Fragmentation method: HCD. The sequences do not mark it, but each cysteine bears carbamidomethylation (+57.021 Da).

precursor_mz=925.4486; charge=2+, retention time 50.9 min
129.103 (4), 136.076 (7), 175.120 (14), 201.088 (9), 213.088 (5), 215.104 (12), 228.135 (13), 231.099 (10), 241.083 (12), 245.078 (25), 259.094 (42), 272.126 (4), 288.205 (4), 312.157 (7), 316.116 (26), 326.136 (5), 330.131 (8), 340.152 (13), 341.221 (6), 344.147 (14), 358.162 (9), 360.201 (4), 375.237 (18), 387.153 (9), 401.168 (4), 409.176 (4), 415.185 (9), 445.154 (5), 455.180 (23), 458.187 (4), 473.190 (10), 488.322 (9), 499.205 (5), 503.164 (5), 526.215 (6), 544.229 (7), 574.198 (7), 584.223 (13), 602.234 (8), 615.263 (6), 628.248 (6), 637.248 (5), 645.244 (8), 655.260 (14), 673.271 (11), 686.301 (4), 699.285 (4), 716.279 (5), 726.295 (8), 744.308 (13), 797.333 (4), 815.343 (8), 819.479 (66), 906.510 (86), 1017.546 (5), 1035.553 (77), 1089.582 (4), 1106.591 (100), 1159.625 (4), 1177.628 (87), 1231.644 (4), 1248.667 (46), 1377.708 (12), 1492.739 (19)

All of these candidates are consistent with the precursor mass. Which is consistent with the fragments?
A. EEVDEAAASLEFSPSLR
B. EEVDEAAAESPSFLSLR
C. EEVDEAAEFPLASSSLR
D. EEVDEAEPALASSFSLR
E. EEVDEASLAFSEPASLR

Selected: B, EEVDEAAAESPSFLSLR. Per candidate, the matched b and y ions number 16 for A, 19 for B, 14 for C, 12 for D and 12 for E.

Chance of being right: 99%
Peaks accounted for: y(1) = 175.120, internal EA = 201.088, internal VD = 215.104, a(2) = 231.099, b(2)-H2O = 241.083, internal DE = 245.078, b(2) = 259.094, internal EAA = 272.126, y(2) = 288.205, internal DEA = 316.116, internal EVD-H2O = 326.136, b(3)-H2O = 340.152, internal EVD = 344.147, b(3) = 358.162, y(3) = 375.237, internal DEAA = 387.153, internal ESPS = 401.168, internal VDEA = 415.185, b(4)-H2O = 455.180, b(4) = 473.190, y(4) = 488.322, b(5)-H2O = 584.223, b(5) = 602.234, b(6)-H2O = 655.260, b(6) = 673.271, b(7)-H2O = 726.295, b(7) = 744.308, b(8)-H2O = 797.333, b(8) = 815.343, y(7) = 819.479, y(8) = 906.510, y(9)-H2O = 1017.546, y(9) = 1035.553, y(10) = 1106.591, y(11)-H2O = 1159.625, y(11) = 1177.628, y(12)-NH3 = 1231.644, y(12) = 1248.667, y(13) = 1377.708, y(14) = 1492.739